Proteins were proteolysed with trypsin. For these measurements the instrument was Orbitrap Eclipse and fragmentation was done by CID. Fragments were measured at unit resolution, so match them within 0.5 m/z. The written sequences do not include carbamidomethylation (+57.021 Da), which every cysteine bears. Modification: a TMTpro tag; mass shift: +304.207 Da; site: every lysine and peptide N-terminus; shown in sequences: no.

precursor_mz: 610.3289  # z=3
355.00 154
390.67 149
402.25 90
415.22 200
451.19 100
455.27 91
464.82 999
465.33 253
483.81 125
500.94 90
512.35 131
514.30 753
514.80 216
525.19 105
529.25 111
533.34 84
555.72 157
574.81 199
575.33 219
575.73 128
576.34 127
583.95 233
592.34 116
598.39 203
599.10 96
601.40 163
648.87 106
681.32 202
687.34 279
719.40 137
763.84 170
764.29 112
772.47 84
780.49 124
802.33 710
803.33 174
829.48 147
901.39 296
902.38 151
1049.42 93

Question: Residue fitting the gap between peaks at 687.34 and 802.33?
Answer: The observed gap, 114.99, agrees with the residue mass of aspartate (D), 115.03.

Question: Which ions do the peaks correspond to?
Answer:
m/z 687.34: y6
m/z 802.33: y7 +D
m/z 901.39: y8 +V
m/z 451.19: y8++
m/z 500.94: y9++ +V
m/z 529.25: y10++ +G
m/z 719.40: y14++
m/z 772.47: b5
m/z 829.48: b6 +G
m/z 464.82: b7++ +V
m/z 514.30: b8++ +V
m/z 803.33: y7 iso1
m/z 902.38: y8 iso1

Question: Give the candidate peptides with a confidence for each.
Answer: SPSPVGVVDPNETAR
Est. probability: 99%